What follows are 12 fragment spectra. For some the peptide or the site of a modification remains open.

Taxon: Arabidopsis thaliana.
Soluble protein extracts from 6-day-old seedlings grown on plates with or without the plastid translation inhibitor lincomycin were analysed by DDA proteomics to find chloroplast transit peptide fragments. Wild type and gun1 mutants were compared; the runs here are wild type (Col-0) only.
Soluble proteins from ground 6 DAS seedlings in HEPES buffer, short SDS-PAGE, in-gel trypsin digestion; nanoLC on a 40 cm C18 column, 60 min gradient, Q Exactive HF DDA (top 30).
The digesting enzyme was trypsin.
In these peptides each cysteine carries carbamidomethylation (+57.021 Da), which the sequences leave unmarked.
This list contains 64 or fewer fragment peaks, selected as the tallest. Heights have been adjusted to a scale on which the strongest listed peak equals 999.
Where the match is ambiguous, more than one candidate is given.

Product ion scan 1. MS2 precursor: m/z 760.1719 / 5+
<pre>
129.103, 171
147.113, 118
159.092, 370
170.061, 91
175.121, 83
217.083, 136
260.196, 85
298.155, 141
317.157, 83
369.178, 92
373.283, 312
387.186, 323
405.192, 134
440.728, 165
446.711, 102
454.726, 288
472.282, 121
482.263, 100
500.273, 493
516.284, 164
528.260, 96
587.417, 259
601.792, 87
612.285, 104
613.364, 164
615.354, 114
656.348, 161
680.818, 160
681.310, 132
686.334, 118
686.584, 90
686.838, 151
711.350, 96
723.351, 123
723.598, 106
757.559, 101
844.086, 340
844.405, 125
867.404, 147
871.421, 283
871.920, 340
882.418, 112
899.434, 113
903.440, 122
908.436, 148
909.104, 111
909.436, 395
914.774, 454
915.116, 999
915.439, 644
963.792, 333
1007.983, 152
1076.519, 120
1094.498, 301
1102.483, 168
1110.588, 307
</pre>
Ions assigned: {"y1 +R": 175.12, "y6": 656.35, "y10": 1094.50, "y11²⁺ +E": 612.29, "y18²⁺": 1007.98, "y19²⁺ +H": 1076.52, "y23³⁺": 844.09, "y24³⁺ +D": 882.42, "y25³⁺ +P": 914.77, "b6²⁺": 405.19, "b7 +V": 908.44, "b7²⁺": 454.73, "b8²⁺ +F": 528.26, "b25³⁺": 963.79, "b2-NH3": 298.16, "imm(W)": 159.09, "y25³⁺ 13C": 915.12}
Call: WKNENHVFPDAIGHHIQNVTVHEGEHDSHGSIR
Match probability: 90%
Mods: none; Error: +6.0 ppm; Intensity explained: 38%; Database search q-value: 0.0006; Observed mass: 3795.823 Da; Residues whose order the peaks leave open: W1-H6, A11-H14, I16-H22, G24-E25, H26-D27, S28-I32

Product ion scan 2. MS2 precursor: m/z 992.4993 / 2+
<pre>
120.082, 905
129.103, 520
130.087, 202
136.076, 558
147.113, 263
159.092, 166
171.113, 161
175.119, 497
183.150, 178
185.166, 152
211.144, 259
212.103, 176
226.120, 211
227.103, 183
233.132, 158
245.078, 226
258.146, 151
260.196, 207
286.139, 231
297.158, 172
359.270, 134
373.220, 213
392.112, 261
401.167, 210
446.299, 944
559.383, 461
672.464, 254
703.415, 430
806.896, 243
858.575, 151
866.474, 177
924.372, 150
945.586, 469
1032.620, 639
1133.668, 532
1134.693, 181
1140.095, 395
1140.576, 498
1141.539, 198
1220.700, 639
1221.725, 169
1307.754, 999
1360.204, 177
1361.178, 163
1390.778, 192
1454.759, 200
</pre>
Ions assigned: {"y1 +K": 147.11, "y2 +L": 260.20, "y3 +V": 359.27, "y4 +S": 446.30, "y5 +L": 559.38, "y6 +L": 672.46, "y8 +SV": 858.58, "y9 +S": 945.59, "y10 +S": 1032.62, "y11 +T": 1133.67, "y12 +S": 1220.70, "y13 +S": 1307.75, "y14 +M[+15.9949]": 1454.76, "b3 +DGI": 286.14, "b4 +D": 401.17, "y1-H2O": 129.10, "y1-NH3": 130.09, "y14-CH4SO": 1390.78, "a3": 258.15, "int. GI": 171.11, "int. DE": 245.08, "int. DEM[+15.9949]": 392.11}
Call: DGIDEM[+15.9949]SSTSSSVLLSVLK
Match probability: 99%
Mods: oxidation on M6; Error: +6.2 ppm; Intensity explained: 55%; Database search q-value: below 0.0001; Observed mass: 1982.984 Da; Residues whose order the peaks leave open: D1-I3, S12-V13

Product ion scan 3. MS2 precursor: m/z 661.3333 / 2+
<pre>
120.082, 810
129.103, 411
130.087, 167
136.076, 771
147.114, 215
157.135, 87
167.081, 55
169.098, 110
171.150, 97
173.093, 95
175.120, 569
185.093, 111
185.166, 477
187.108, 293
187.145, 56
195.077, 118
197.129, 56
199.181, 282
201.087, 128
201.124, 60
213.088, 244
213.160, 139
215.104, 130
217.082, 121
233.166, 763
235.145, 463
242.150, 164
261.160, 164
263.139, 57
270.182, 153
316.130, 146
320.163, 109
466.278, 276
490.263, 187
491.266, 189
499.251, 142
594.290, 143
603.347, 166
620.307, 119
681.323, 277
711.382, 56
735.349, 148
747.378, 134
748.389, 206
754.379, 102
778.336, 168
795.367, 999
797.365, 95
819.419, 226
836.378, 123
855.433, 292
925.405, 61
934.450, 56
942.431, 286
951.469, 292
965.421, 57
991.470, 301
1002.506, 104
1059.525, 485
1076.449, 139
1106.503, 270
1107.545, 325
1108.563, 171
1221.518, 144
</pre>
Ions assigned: {"y1 +R": 175.12, "y4 +PPP": 466.28, "y7 +SSA": 711.38, "y9 +GS": 855.43, "y10 +F": 1002.51, "y11 +G": 1059.53, "b2 +YV": 263.14, "b3 +G": 320.16, "a2": 235.15, "imm(F)": 120.08, "imm(Y)": 136.08}
Call: YVGFGSSSAPPPR
Match probability: 99%
Mods: none; Error: +4.4 ppm; Intensity explained: 28%; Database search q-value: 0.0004; Observed mass: 1320.652 Da; Residues whose order the peaks leave open: Y1-V2, G5-S6, S7-A9

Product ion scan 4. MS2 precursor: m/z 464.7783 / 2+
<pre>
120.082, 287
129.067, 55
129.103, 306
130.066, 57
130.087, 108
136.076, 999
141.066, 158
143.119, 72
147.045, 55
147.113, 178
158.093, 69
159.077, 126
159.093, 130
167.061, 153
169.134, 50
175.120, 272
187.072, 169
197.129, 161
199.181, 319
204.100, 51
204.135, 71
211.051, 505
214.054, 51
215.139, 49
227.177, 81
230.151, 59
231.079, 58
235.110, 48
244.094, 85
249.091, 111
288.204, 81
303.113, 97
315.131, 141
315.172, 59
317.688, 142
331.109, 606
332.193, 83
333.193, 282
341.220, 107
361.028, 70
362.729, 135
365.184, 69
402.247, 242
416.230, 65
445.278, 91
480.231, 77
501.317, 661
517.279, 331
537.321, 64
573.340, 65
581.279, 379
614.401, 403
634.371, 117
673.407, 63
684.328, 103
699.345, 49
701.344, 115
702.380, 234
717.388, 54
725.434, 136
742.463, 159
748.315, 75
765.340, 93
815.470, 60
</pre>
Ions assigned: {"y1 +K": 147.11, "y2 +G": 204.14, "y3 +Q": 332.19, "y4 +L": 445.28, "y5 +Q": 573.34, "y6 +E": 702.38, "y7 +L": 815.47, "b2 +LL": 227.18, "y1-H2O": 129.10, "y1-NH3": 130.09, "y3-NH3": 315.17, "a2": 199.18}
Call: LLEQLQGK
Match probability: 90%
Mods: none; Error: +3.4 ppm; Intensity explained: 16%; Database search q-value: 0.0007; Observed mass: 927.542 Da; Residues whose order the peaks leave open: none

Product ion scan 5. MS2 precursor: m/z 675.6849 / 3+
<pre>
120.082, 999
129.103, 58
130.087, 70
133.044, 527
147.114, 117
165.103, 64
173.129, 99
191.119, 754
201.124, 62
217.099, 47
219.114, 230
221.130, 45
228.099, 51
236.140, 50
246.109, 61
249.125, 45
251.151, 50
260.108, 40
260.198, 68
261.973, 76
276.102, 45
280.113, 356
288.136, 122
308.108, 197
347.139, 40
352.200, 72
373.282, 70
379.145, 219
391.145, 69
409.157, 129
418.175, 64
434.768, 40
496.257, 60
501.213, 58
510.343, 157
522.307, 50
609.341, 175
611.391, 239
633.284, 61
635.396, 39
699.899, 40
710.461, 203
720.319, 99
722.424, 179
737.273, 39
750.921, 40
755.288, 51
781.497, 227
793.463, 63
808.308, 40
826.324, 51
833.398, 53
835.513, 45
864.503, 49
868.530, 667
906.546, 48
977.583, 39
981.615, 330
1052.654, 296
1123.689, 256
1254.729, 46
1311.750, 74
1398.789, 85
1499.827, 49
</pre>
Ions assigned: {"y1 +K": 147.11, "y2 +I": 260.20, "y3 +L": 373.28, "y4 +H": 510.34, "y5 +T": 611.39, "y6 +V": 710.46, "y7 +A": 781.50, "y8 +S": 868.53, "y8²⁺": 434.77, "y9 +L": 981.62, "y10 +A": 1052.65, "y11 +A": 1123.69, "y12 +M": 1254.73, "y13 +G": 1311.75, "y14 +S": 1398.79, "y14²⁺": 699.90, "y15 +T": 1499.83, "b2 +AF": 219.11, "b3 +C": 379.15, "y1-H2O": 129.10, "y1-NH3": 130.09, "a2": 191.12, "int. LS-CO": 173.13, "int. LS": 201.12, "int. FT-CO": 221.13, "int. TSG-H2O": 228.10, "int. TSG": 246.11, "int. FT": 249.13, "int. HL": 251.15, "int. GMA": 260.11, "int. SGM": 276.10, "int. FC-CO": 280.11, "int. FC": 308.11, "int. SGMA": 347.14, "int. THL": 352.20, "int. CFT-H2O": 391.15, "int. CFT": 409.16, "imm(F)": 120.08, "imm(C(cam))": 133.04}
Call: AFCFTSGMAALSAVTHLIK
Match probability: 99%
Mods: only the fixed ones; Error: +5.2 ppm; Intensity explained: 81%; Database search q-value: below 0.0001; Observed mass: 2024.033 Da; Residues whose order the peaks leave open: A1-F2

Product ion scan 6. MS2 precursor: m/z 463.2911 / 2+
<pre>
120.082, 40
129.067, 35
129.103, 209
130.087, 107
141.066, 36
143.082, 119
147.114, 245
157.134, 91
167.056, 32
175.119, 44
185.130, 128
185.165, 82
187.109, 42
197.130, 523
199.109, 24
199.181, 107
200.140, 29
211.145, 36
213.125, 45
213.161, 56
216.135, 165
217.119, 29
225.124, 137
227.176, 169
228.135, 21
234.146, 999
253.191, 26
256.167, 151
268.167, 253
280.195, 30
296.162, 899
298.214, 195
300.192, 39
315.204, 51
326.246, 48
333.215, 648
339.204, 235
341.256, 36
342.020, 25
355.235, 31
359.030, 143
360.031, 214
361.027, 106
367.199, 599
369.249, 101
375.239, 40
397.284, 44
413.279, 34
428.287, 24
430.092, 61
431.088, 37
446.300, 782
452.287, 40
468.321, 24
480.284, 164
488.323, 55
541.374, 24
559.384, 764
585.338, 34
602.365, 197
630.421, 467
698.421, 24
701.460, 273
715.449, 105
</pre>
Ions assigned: {"y1 +K": 147.11, "y2 +S": 234.15, "y3 +V": 333.22, "y4 +L": 446.30, "y5 +L": 559.38, "y5²⁺": 280.20, "y6 +A": 630.42, "y7 +A": 701.46, "b2 +[-17.0265]-QL": 225.12, "b3 +A": 296.16, "b4 +A": 367.20, "b5 +L": 480.28, "y1-H2O": 129.10, "y1-NH3": 130.09, "y2-H2O": 216.14, "y2-NH3": 217.12, "y3-H2O": 315.20, "y4-H2O": 428.29, "y5-H2O": 541.37, "a2": 197.13, "a3": 268.17, "a4": 339.20, "a5": 452.29, "int. AA": 143.08, "int. LA-CO": 157.13, "int. LA": 185.13, "int. LV-CO": 185.17, "int. VS": 187.11, "int. LL-CO": 199.18, "int. LV": 213.16, "int. LL": 227.18, "int. LAA": 256.17, "int. ALL": 298.21, "int. LVS": 300.19, "int. LLV": 326.25, "int. LAAL": 369.25, "int. ALLV": 397.28, "int. LLVS": 413.28}
Call: [-17.0265]-QLAALLVSK
Match probability: 99%
Mods: cyclisation to pyroglutamate on the N-terminus; Error: +3.5 ppm; Intensity explained: 86%; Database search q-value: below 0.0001; Observed mass: 924.568 Da; Residues whose order the peaks leave open: Q1-L2

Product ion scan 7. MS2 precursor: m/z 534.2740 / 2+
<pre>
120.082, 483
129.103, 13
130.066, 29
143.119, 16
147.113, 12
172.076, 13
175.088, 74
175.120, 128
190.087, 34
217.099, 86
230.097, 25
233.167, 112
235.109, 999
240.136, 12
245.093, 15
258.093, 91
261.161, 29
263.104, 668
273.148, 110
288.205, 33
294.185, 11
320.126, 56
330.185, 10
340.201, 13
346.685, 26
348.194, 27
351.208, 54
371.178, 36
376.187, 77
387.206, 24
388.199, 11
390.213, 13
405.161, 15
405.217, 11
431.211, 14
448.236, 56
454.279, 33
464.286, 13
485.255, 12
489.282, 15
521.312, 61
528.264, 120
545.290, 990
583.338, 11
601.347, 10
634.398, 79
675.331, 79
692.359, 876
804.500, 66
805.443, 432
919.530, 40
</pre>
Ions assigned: {"y1 +R": 175.12, "y2 +L": 288.21, "y3 +C": 448.24, "y4 +P": 545.29, "y4²⁺": 273.15, "y5 +F": 692.36, "y5²⁺": 346.69, "y6 +I": 805.44, "b2 +DF": 263.10, "b3 +I": 376.19, "y3-NH3": 431.21, "y4-NH3": 528.26, "y5-NH3": 675.33, "b2-H2O": 245.09, "a2": 235.11, "a3": 348.19, "int. PC-CO": 230.10, "int. FI-CO": 233.17, "int. PC": 258.09, "int. FI": 261.16, "int. PCL": 371.18, "int. FPC": 405.16, "imm(F)": 120.08}
Call: DFIFPCLR
Match probability: 99%
Mods: only the fixed ones; Error: +6.0 ppm; Intensity explained: 87%; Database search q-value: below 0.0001; Observed mass: 1066.533 Da; Residues whose order the peaks leave open: D1-F2

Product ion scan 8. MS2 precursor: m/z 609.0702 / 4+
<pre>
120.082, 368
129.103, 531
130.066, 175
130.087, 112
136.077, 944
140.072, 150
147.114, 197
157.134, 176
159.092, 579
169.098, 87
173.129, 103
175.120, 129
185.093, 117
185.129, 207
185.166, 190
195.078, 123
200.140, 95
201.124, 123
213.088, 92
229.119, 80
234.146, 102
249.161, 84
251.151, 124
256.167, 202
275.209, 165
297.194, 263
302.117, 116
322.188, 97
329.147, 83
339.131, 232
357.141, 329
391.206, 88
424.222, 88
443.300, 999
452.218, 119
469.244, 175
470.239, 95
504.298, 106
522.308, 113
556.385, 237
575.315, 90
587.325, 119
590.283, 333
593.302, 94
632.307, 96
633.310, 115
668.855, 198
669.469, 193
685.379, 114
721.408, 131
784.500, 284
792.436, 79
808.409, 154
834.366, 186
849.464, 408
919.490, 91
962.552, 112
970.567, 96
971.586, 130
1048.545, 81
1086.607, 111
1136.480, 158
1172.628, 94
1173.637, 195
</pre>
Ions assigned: {"y1 +K": 147.11, "y2 +S": 234.15, "y6": 590.28, "b2 +IH": 251.15, "b3 +A": 322.19, "b5 +SI": 522.31, "b6 +Y": 685.38, "y1-H2O": 129.10, "y1-NH3": 130.09, "b4-H2O": 391.21, "b5-H2O": 504.30, "imm(Y)": 136.08}
Call: IHASIYPGSDPTHLLQLPGSDSK
Match probability: 90%
Mods: none; Error: +7.4 ppm; Intensity explained: 24%; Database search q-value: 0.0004; Observed mass: 2432.252 Da; Residues whose order the peaks leave open: I1-H2, S4-I5, P7-L17, P18-D21

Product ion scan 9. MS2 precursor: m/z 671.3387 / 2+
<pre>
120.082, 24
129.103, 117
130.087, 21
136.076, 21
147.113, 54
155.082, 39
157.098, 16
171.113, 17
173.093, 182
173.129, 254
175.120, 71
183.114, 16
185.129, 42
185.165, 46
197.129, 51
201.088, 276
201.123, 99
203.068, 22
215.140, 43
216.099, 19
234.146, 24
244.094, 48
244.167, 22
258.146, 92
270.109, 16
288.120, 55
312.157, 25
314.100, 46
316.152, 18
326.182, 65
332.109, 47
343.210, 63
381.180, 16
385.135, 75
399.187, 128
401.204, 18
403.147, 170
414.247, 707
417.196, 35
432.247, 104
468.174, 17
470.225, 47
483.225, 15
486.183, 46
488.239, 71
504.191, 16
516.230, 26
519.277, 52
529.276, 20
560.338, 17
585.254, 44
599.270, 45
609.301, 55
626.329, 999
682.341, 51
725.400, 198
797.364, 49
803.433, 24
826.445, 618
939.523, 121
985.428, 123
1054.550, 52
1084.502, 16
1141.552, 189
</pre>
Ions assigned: {"y1 +R": 175.12, "y3 +PA": 343.21, "y4 +A": 414.25, "y5 +D": 529.28, "y6 +P": 626.33, "y7 +V": 725.40, "y8 +T": 826.45, "y9 +I": 939.52, "y10 +D": 1054.55, "b2 +AE": 201.09, "b3 +S": 288.12, "b4 +D": 403.15, "b5 +I": 516.23, "y3-NH3": 326.18, "y6-NH3": 609.30, "b3-H2O": 270.11, "b4-H2O": 385.14, "b6-H2O": 599.27, "a2": 173.09, "a5": 488.24, "int. TV-CO": 173.13, "int. TV-H2O": 183.11, "int. VP": 197.13, "int. TV": 201.12, "int. SD": 203.07, "int. IT": 215.14, "int. VPD": 312.16, "int. ESD-H2O": 314.10, "int. SDI": 316.15, "int. ESD": 332.11, "int. PDAP": 381.18, "int. SDIT": 417.20}
Call: AESDITVPDAPAR
Match probability: 99%
Mods: none; Error: +4.2 ppm; Intensity explained: 75%; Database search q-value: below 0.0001; Observed mass: 1340.663 Da; Residues whose order the peaks leave open: A1-E2, P11-A12

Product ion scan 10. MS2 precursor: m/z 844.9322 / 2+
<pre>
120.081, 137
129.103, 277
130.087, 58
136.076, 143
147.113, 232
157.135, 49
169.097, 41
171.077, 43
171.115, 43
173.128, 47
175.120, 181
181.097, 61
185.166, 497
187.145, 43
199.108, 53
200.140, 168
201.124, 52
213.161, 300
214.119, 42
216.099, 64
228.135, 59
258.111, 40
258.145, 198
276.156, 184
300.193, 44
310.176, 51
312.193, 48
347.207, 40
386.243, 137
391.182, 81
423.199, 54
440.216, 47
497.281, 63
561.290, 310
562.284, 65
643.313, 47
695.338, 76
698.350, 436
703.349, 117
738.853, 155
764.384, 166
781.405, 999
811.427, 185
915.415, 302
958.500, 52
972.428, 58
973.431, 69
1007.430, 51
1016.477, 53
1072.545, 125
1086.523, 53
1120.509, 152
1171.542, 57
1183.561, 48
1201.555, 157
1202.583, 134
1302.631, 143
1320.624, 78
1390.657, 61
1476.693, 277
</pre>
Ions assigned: {"y1 +K": 147.11, "y2 +E": 276.16, "y3 +D": 391.18, "y5 +GL": 561.29, "y6 +H": 698.35, "y7 +I": 811.43, "y8 +F": 958.50, "y9 +N": 1072.55, "y11 +TE": 1302.63, "y12²⁺ +S": 695.34, "y13 +S": 1476.69, "y13²⁺": 738.85, "b2 +VL": 213.16, "b3 +S": 300.19, "y1-H2O": 129.10, "y1-NH3": 130.09, "y2-H2O": 258.15, "y10-H2O": 1183.56, "y11-NH3²⁺": 643.31, "a2": 185.17, "int. GL": 171.12, "int. LS-CO": 173.13, "int. LS": 201.12, "int. HGLD": 423.20, "imm(F)": 120.08}
Call: VLSSTENFIHGLDEK
Match probability: 99%
Mods: none; Error: +4.8 ppm; Intensity explained: 51%; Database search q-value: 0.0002; Observed mass: 1687.850 Da; Residues whose order the peaks leave open: V1-L2, T5-E6, G11-L12

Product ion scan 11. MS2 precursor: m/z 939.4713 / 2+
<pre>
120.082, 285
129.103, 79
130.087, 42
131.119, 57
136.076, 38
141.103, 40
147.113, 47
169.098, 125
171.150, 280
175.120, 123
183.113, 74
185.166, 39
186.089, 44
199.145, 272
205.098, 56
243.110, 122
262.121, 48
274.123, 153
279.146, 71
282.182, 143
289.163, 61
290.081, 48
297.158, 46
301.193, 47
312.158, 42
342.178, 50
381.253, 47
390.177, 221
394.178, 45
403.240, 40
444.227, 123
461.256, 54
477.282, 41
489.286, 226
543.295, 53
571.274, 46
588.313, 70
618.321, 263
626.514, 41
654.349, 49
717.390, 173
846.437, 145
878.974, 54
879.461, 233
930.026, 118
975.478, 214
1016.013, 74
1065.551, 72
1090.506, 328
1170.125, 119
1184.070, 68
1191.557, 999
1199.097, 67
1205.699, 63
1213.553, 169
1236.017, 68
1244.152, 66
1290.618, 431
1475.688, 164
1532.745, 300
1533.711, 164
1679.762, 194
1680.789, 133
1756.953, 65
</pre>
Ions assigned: {"y1 +R": 175.12, "y2 +N": 289.16, "y4 +SL": 489.29, "y5 +E": 618.32, "y6 +V": 717.39, "y7 +E": 846.44, "y8 +E": 975.48, "y9 +D": 1090.51, "y10 +T": 1191.56, "y11 +V": 1290.62, "y13 +GQ": 1475.69, "y14 +G": 1532.75, "y15 +F": 1679.76, "b2 +VV": 199.15, "b4 +FG": 403.24, "b6 +GQ": 588.31, "a2": 171.15, "int. GQ": 186.09, "int. FG": 205.10, "int. GGQ": 243.11, "int. FGG": 262.12, "int. GGQV": 342.18, "int. FGGQ": 390.18, "imm(F)": 120.08}
Call: VVFGGQVTDEEVESLNR
Match probability: 99%
Mods: none; Error: +6.1 ppm; Intensity explained: 62%; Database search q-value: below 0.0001; Observed mass: 1876.928 Da; Residues whose order the peaks leave open: G5-Q6, S14-L15

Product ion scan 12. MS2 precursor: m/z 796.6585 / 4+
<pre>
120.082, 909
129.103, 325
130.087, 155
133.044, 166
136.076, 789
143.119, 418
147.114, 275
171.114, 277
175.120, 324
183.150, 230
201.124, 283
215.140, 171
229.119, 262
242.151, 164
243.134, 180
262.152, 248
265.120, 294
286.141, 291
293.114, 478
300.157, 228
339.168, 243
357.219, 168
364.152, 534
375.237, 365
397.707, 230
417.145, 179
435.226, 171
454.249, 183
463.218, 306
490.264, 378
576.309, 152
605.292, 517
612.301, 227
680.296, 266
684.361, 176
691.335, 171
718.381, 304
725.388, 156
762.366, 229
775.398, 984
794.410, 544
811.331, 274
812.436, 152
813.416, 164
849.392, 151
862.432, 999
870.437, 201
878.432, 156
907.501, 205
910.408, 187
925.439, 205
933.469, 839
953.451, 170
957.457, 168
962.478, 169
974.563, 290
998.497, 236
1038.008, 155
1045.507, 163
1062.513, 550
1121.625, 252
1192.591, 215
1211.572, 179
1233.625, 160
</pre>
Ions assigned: {"y1 +K": 147.11, "y7": 813.42, "y9 +GQ": 998.50, "y19²⁺": 1038.01, "b7": 612.30, "b8 +I": 725.39, "y1-H2O": 129.10, "y1-NH3": 130.09, "b9-H2O": 794.41, "b10-H2O": 907.50, "a2": 171.11, "a3": 242.15, "imm(F)": 120.08, "imm(C(cam))": 133.04}
Call: TPAEAAAISILAGLDLNCGSFLGQHTEEAVK
Match probability: 60%
Observed mass: 3182.605 Da